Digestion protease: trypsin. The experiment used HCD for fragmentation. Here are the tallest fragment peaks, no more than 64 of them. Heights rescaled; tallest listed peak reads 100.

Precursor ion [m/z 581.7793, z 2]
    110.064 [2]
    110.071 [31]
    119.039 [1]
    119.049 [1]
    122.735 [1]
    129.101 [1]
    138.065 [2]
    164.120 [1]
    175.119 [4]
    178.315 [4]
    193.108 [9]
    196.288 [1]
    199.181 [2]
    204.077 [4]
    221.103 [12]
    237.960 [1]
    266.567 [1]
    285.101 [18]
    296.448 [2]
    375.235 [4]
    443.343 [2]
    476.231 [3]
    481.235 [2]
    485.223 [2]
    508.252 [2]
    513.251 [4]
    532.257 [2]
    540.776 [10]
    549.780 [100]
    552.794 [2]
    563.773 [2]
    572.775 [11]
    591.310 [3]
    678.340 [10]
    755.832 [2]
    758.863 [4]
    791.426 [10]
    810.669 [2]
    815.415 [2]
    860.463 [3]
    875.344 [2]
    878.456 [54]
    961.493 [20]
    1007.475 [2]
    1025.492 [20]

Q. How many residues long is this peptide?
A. Length: 10 residues.

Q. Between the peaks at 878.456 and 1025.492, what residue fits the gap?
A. The residue matching the gap of 147.036 is methionine (M) with oxidation, residue mass 147.035.

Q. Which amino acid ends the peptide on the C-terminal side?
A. Arginine, symbol R.

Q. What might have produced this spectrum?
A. HM(+15.99)SLSSESLR (confident)

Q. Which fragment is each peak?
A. immonium H (110.071), y1 (175.119), b2-CH4SO (221.103), b2 (285.101), y3 (375.235), b5-CH4SO (508.252), y9 2+ (513.251), prec-CH4SO 2+ (549.780), prec-H2O 2+ (572.775), y5 (591.310), y6 (678.340), y7 (791.426), y8 (878.456), y9-CH4SO (961.493), y9-H2O (1007.475), y9 (1025.492)